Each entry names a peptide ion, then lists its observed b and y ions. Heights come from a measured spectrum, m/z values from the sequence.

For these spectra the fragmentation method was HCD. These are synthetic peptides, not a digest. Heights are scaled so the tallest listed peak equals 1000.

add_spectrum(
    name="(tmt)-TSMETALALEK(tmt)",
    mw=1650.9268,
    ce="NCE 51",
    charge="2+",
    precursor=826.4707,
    ions=[(331.218,780,"b1"),(376.276,410,"y1"),(418.250,1000,"b2"),(505.318,130,"y2"),(549.290,460,"b3"),(618.402,50,"y3"),(678.333,970,"b4"),(689.440,50,"y4"),(779.381,560,"b5"),(850.418,310,"b6"),(963.502,50,"b7")]
)

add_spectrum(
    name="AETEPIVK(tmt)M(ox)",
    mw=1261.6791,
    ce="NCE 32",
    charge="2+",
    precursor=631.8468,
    ions=[(166.053,90,"y1"),(201.087,310,"b2"),(302.135,160,"b3"),(368.235,10,"y4 2+"),(416.762,710,"y5 2+"),(431.177,50,"b4"),(523.311,390,"y2"),(528.230,20,"b5"),(622.380,360,"y3"),(641.314,10,"b6"),(735.464,110,"y4"),(832.516,1000,"y5"),(961.559,40,"y6"),(1062.607,60,"y7")]
)

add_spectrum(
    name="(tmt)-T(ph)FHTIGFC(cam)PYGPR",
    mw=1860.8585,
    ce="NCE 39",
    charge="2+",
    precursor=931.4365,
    ions=[(175.119,270,"y1"),(272.172,140,"y2"),(329.193,260,"y3"),(411.184,270,"b1"),(589.309,570,"y5"),(749.340,270,"y6"),(896.408,170,"y7"),(953.430,960,"y8"),(1066.514,770,"y9"),(1167.562,1000,"y10"),(1304.620,430,"y11"),(1451.689,450,"y12")]
)